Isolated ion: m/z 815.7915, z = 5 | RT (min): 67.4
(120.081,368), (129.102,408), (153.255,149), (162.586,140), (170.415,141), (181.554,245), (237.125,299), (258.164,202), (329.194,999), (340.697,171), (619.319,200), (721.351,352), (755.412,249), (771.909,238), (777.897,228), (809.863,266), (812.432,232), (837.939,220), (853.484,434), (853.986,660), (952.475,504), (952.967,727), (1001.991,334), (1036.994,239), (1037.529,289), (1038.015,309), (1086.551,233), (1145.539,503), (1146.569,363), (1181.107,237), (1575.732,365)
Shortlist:
1) GIKPQKDPDMAMEIC[+57.0215]ATDAVDDMEEGLKVLMKADPGR - 0.60
2) other - 0.40
Observed mass: 4073.921 Da
Peak assignments: y3 = 329.194, y14^2 = 771.909, y17^2 = 952.475, y18^2 = 1001.991, y19^2 = 1037.529, y21^2 = 1145.539, y22^2 = 1181.107, b13^2 = 721.351, b14^2 = 777.897, b19^2 = 1036.994

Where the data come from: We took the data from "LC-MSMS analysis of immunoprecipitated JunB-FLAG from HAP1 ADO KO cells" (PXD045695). Organism(s): Homo sapiens. Recorded for this sample: strain: HAP1; material: cells; genotype: ADO knockout, transfected with JUNB-FLAG plasmid; health: chronic myelogenous leukemia derived cell line; treatment: non-targeting control siRNA; dose: 25 nM siRNA; medium: IMDM; extract: JUNB-FLAG immunoprecipitation (Flag-Trap), Arg-C digest. Data were collected with HCD fragmentation on Orbitrap Eclipse.